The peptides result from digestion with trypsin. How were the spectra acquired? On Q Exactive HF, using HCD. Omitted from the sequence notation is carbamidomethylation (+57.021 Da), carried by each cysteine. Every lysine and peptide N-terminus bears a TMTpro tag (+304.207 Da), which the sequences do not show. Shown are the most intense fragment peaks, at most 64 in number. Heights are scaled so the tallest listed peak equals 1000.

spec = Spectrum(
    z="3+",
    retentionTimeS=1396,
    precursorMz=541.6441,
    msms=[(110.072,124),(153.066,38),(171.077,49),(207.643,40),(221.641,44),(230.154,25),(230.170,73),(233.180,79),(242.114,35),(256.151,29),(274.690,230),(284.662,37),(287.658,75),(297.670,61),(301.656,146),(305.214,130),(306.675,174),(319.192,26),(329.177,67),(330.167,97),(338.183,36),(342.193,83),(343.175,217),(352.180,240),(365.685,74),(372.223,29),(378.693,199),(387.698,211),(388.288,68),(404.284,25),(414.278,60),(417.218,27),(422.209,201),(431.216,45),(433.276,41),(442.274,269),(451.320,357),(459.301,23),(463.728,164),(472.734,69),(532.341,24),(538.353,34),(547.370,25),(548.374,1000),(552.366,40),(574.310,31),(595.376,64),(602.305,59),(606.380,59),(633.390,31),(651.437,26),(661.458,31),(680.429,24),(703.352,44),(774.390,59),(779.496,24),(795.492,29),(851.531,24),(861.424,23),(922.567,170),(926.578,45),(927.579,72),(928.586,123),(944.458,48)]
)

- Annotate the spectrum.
    451.320 y1 +K
  548.374 y2 +P
  274.690 y2++
  661.458 y3 +L
  442.274 b1 +H
  221.641 b1++
  602.305 b2 +C
  301.656 b2++
  703.352 b3 +T
  352.180 b3++
  774.390 b4 +A
  387.698 b4++
  861.424 b5 +S
  431.216 b5++
  343.175 b3-H2O++
  378.693 b4-H2O++
  422.209 b5-H2O++
  944.458 b6-H2O
  472.734 b6-H2O++
  414.278 a1
  574.310 a2
  110.072 immonium H
  305.214 whole tag

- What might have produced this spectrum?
  HCTASTLPK
How sure: firm, 99%
Competing matches: n/a

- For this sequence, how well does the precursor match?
  With a calculated m/z of 541.6442, the error comes to -0.1 ppm.

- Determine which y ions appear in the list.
  y1, y2 and y3.